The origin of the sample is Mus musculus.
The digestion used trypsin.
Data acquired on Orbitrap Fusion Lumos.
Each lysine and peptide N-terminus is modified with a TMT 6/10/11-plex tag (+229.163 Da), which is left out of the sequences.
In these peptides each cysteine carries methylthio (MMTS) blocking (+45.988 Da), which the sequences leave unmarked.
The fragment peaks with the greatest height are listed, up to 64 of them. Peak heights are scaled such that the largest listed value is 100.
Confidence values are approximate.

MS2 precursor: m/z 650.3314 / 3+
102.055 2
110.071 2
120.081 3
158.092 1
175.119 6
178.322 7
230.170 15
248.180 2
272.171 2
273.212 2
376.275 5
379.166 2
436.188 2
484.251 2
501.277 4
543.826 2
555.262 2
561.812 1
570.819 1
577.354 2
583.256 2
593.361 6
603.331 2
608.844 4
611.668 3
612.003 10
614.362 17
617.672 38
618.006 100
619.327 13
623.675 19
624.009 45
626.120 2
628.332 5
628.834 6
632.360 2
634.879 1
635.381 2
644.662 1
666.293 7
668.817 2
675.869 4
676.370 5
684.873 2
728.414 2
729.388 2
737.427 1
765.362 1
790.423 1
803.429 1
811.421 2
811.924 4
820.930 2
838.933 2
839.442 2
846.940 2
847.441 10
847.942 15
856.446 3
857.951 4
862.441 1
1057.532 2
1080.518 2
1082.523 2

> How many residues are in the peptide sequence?
The peptide is 13 residues long.

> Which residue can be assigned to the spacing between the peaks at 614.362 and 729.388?
Difference 115.026, in line with aspartate (D) (residue mass 115.027).

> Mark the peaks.
175.119: y1 +R; 501.277: y5; 614.362: y6 +L; 729.388: y7 +D; 543.826: y8(2+) +K; 593.361: y9(2+) +V; 379.166: b1 +C; 436.188: b2 +G; 583.256: b3 +F; 158.092: y1-NH3; 484.251: y5-NH3; 634.879: y10-H3PO4(2+); 666.293: b4-H3PO4; 765.362: b5-H3PO4; 561.812: b6-H3PO4(2+); 619.327: b7-H3PO4(2+); 675.869: b8-H3PO4(2+); 803.429: b11-H3PO4(2+); 555.262: a3; 617.672: precursor-H3PO4(3+); 120.081: immonium F; 230.170: whole tag; 635.381: y10-H3PO4(2+) isotope; 676.370: b8-H3PO4(2+) isotope

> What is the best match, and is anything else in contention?
- CGFT[Phospho]VKDLPTGAR, secure